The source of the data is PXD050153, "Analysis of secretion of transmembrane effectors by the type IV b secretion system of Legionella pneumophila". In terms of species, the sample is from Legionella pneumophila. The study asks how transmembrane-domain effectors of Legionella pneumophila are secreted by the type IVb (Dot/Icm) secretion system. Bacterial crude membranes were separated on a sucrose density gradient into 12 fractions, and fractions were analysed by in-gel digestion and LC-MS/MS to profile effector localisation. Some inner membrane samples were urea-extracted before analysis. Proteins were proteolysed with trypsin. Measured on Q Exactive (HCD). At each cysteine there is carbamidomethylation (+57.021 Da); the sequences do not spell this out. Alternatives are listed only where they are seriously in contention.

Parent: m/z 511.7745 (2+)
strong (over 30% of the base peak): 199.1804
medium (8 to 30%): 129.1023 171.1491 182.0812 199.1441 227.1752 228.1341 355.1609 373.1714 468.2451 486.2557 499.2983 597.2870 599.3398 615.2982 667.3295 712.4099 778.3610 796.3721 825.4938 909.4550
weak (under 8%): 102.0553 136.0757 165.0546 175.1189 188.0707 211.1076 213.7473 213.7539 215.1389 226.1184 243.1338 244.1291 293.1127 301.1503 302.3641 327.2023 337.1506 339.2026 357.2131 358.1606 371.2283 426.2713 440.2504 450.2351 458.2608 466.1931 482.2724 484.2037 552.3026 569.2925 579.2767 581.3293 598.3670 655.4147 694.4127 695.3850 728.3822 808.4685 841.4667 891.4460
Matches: {"IIEDKLEY": "almost certain"}
PTMs: none
Formula: C47H75N9O16
Calculated monoisotopic mass: 1021.5332 Da
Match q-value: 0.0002
From protein: Dot/Icm T4SS effector (lpg1851, Q5ZUE7)
Residues: 32-39
Organism: Legionella pneumophila
Termini: one end was not made by the enzyme
Stretches of unproven order: L6-E7
Peak assignments: y1 +Y 182.0812, y4 +KLE 552.3026, y5 +D 667.3295, y6 +E 796.3721, y7 +I 909.4550, b2 +II 227.1752, b5 +EDK 599.3398, b7 +LE 841.4667, y2-H2O 293.1127, y6-H2O 778.3610, y7-H2O 891.4460, b5-H2O 581.3293, b6-H2O 694.4127, a2 199.1804, int. IE-CO 215.1389, int. IE 243.1338, int. DK 244.1291, int. EDK-H2O 355.1609, int. DKL 357.2131, int. IED 358.1606, int. KLE 371.2283, int. EDK 373.1714, int. IEDK 486.2557, immonium E 102.0553, immonium Y 136.0757